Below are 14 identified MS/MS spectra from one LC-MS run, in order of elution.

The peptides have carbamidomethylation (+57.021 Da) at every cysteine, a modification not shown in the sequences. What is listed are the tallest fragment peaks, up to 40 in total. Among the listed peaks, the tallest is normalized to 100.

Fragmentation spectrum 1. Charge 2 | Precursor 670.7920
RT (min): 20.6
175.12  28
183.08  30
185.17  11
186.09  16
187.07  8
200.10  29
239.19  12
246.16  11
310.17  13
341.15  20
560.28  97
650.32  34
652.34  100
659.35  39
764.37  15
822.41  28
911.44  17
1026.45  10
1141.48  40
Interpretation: AQDDFNPNEYK [confident]
Precursor mass error: +1.0 ppm
Peaks accounted for: 1141.48 y9, 650.32 y5, 183.08 b2-NH3, 200.10 b2, 341.15 int(PNE), 911.44 y7, 764.37 y6, 310.17 y2, 1026.45 y8

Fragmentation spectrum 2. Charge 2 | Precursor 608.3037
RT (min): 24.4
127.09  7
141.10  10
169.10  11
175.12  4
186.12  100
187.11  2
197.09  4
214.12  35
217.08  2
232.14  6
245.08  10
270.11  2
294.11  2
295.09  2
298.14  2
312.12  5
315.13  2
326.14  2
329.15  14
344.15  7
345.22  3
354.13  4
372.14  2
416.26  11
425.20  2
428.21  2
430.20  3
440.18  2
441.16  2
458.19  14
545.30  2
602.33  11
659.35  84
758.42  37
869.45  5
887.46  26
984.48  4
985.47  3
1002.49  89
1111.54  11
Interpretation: NEDVVEINQR [fairly confident]
Precursor mass error: +3.1 ppm
Peaks accounted for: 659.35 y5, 758.42 y6, 458.19 b4, 344.15 int(EDV), 175.12 y1, 430.20 a4, 326.14 int(EDV-H2O), 441.16 b4-NH3, 440.18 b4-H2O

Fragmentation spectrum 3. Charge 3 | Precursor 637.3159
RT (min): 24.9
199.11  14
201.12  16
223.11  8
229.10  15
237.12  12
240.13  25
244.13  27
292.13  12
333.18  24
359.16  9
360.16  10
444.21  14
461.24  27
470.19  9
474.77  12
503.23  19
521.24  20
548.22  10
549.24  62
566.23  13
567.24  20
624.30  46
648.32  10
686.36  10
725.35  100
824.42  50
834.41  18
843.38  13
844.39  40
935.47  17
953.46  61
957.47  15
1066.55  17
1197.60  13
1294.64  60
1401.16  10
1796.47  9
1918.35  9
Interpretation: SGVDEKPMIEVTYQGEK [confident]
Precursor mass error: +6.3 ppm
Peaks accounted for: 725.35 y6, 953.46 y8, 1294.64 y11, 824.42 y7, 624.30 y5, 844.39 b8, 244.13 b3, 461.24 y4, 333.18 y3, 1066.55 y9, 201.12 int(VT), 957.47 b9, 229.10 int(PM), 444.21 y4-NH3, 1197.60 y10, 292.13 int(YQ), 359.16 b4, 470.19 b5-H2O

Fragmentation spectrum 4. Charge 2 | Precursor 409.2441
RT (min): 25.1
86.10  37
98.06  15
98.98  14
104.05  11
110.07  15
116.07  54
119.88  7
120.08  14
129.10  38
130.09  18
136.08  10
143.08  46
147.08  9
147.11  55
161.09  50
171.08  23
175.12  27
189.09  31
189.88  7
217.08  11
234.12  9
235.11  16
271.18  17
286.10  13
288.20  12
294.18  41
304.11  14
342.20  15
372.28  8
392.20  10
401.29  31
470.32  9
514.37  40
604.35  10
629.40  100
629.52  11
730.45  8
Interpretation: STDLLIR [fairly confident]; else STDLILR [doubtful]; else STDLIIR [doubtful]
Precursor mass error: +3.8 ppm
Peaks accounted for under the best match: 629.40 y5, 161.09 a2, 514.37 y4, 86.10 imm. L/I, 189.09 b2, 401.29 y3, 175.12 y1, 171.08 b2-H2O, 271.18 y2-NH3, 342.20 int(DLL), 304.11 b3, 286.10 b3-H2O, 288.20 y2, 217.08 int(TD), 730.45 y6

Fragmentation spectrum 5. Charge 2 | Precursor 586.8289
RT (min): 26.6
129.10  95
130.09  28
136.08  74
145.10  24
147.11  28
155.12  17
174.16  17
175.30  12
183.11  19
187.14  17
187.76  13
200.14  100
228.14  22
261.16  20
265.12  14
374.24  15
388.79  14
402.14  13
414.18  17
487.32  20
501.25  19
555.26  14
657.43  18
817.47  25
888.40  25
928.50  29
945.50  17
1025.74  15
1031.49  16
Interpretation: NIQCGILLNK [confident]
Precursor mass error: +4.2 ppm
Peaks accounted for: 200.14 a2, 129.10 y1-H2O, 928.50 y8-NH3, 147.11 y1, 130.09 y1-NH3, 817.47 y7, 228.14 b2, 261.16 y2, 487.32 y4, 657.43 y6, 374.24 y3

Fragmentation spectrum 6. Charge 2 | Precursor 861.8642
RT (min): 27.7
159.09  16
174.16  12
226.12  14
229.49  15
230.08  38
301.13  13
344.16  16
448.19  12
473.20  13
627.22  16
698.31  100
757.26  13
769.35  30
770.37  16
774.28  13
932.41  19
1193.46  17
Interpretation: NDNWNFYAPQEHST [fairly confident]
Precursor mass error: +4.0 ppm
Peaks accounted for: 698.31 y6, 230.08 b2, 769.35 y7, 932.41 y8, 159.09 imm. W, 344.16 y3, 627.22 b5-NH3, 226.12 int(PQ), 473.20 y4, 301.13 int(NW), 774.28 b6-NH3

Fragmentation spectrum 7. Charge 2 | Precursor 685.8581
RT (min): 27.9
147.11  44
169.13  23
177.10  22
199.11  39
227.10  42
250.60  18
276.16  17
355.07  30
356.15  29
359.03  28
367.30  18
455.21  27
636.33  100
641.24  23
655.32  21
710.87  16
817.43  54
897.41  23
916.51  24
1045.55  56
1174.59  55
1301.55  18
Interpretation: VPEEVAEELVEK [confident]
Precursor mass error: +2.9 ppm
Peaks accounted for: 636.33 y11^2, 1045.55 y9, 1174.59 y10, 817.43 y7, 147.11 y1, 227.10 int(PE), 199.11 int(PE-CO), 356.15 int(PEE), 455.21 b4, 916.51 y8, 169.13 a2, 276.16 y2

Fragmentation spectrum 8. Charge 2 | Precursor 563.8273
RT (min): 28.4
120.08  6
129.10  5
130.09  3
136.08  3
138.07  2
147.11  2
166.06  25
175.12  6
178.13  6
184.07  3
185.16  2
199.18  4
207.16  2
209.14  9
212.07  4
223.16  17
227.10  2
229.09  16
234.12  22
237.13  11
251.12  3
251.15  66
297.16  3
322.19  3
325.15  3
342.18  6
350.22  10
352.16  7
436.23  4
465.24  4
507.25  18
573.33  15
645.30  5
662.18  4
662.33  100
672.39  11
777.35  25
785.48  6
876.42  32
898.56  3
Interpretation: NNLIVPESLK [fairly confident]
Precursor mass error: +0.6 ppm
Peaks accounted for: 229.09 b2, 573.33 y5, 672.39 y6, 785.48 y7, 342.18 b3, 129.10 y1-H2O, 212.07 b2-NH3, 130.09 y1-NH3, 898.56 y8, 325.15 b3-NH3, 147.11 y1
Likely co-fragmented peptide: LHVDPENFR, charge 2, m/z 563.79; its peaks: 175.12 y1, 251.15 b2, 322.19 y2, 350.22 b3, 436.23 y3, 465.24 b4, 662.33 y5, 777.35 y6, 876.42 y7

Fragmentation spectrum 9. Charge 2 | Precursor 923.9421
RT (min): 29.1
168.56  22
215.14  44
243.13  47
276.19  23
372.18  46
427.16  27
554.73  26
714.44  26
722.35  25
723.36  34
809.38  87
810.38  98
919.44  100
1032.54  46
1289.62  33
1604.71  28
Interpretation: IEEWEQIGNTEELEK [fairly confident]
Precursor mass error: +3.5 ppm
Peaks accounted for: 919.44 y8, 243.13 b2, 372.18 b3, 1032.54 y9, 215.14 a2, 1289.62 y11, 1604.71 y13

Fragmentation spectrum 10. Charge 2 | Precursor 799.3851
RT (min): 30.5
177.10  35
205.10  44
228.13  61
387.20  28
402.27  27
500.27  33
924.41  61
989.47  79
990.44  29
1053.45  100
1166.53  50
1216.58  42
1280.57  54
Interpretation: GFINIETDESGLM[+15.9949]R [fairly confident]
Precursor mass error: +6.4 ppm
Peaks accounted for: 1053.45 y9, 924.41 y8, 228.13 int(IN), 1280.57 y11, 1166.53 y10, 205.10 b2, 1216.58 y11-CH4SO, 177.10 a2

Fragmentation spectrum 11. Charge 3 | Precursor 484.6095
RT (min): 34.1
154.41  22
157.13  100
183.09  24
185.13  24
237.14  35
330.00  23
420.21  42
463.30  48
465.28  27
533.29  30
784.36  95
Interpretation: HVLIVEDIIDTGK [fairly confident]
Precursor mass error: +2.4 ppm
Peaks accounted for: 463.30 b4, 420.21 y4, 237.14 b2, 533.29 y5

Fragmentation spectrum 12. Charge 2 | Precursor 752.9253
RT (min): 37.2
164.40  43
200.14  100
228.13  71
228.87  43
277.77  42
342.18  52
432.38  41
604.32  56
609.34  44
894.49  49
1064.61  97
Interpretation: NINVGIATISFVEK [fairly confident]
Precursor mass error: +4.2 ppm
Peaks accounted for: 200.14 a2, 1064.61 y10, 228.13 b2, 342.18 b3, 894.49 y8, 609.34 y5

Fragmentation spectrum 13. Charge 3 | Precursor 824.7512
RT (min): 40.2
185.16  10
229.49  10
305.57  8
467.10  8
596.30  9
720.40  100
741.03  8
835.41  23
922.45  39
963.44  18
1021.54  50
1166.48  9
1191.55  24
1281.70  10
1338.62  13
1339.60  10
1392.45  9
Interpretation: DLKDEYAQIDFIVSDPVVSYR [fairly confident]
Precursor mass error: +3.9 ppm
Peaks accounted for: 720.40 y6, 1021.54 y9, 922.45 y8, 1191.55 b10, 963.44 b8, 1338.62 b11, 1281.70 y11

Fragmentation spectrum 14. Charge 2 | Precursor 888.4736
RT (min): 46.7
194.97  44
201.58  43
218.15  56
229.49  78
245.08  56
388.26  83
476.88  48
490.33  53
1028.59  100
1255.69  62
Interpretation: EDLYNIWNQVLGIAK [fairly confident]
Precursor mass error: +4.1 ppm
Peaks accounted for: 1028.59 y9, 388.26 y4, 245.08 b2, 218.15 y2

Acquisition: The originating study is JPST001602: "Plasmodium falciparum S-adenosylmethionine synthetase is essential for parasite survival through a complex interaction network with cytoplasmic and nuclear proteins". The sample: organism: Plasmodium falciparum; strain: NF54; extract: streptavidin pull-down of biotinylated proteins; method: nanoLC-MS/MS Orbitrap Exploris 480 DDA positive mode. The sample was digested using trypsin. The peptide ions were fragmented by HCD.